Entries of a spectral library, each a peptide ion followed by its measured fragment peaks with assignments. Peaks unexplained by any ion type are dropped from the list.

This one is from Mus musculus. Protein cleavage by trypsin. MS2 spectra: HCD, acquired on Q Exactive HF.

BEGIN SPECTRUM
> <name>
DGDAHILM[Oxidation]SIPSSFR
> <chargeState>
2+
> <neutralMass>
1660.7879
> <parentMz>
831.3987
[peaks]
120.081: 13.0 (imm(F))
175.119: 12.0 (y1)
322.185: 13.4 (y2)
468.184: 45.7 (a5)
496.177: 100.0 (b5)
576.271: 9.0 (y5-NH3)
581.266: 29.5 (a6)
593.302: 91.8 (y5)
609.263: 84.4 (b6)
652.340: 26.8 (y11++)
687.864: 12.1 (y12++)
722.342: 19.7 (b7)
793.420: 43.6 (y7)
799.400: 43.0 (p-CH4SO++)
822.384: 13.9 (p-H2O++)
869.373: 17.4 (b8)
876.454: 39.0 (y8-CH4SO)
940.451: 20.1 (y8)
989.542: 89.1 (y9-CH4SO)
1051.478: 22.4 (b10-H2O)
1053.535: 66.9 (y9)
1166.613: 36.6 (y10)
END SPECTRUM
ID confidence: almost certain, 99%